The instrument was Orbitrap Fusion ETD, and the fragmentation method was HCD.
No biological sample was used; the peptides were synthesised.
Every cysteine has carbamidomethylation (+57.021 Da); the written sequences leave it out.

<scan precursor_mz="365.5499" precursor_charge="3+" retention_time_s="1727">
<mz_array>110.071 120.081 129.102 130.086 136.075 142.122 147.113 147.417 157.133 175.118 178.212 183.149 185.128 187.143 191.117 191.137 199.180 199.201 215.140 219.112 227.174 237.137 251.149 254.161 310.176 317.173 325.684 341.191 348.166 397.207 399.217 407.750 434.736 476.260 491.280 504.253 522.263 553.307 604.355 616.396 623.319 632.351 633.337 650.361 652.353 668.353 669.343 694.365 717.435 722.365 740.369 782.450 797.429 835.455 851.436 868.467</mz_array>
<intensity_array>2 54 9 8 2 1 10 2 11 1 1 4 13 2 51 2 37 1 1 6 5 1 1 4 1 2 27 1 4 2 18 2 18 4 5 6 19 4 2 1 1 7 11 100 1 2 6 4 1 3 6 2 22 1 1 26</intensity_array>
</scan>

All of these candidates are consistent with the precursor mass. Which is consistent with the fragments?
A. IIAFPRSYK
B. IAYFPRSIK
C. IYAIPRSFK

IIAFPRSYK, choice A.

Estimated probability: 0.99
Peak labels: 120.081 is imm. F; 129.102 is y1-H2O; 130.086 is y1-NH3; 136.075 is imm. Y; 147.113 is y1; 157.133 is internal IA-CO; 185.128 is internal IA; 191.117 is internal AF-CO; 199.180 is a2; 219.112 is internal AF; 227.174 is b2; 254.161 is internal PR; 310.176 is y2; 317.173 is y5-NH3^2+; 325.684 is y5^2+; 341.191 is internal PRS; 397.207 is y3; 399.217 is y6^2+; 434.736 is y7^2+; 491.280 is y8^2+; 504.253 is internal PRSY; 553.307 is y4; 632.351 is y5-H2O; 633.337 is y5-NH3; 650.361 is y5; 797.429 is y6; 851.436 is y7-NH3; 868.467 is y7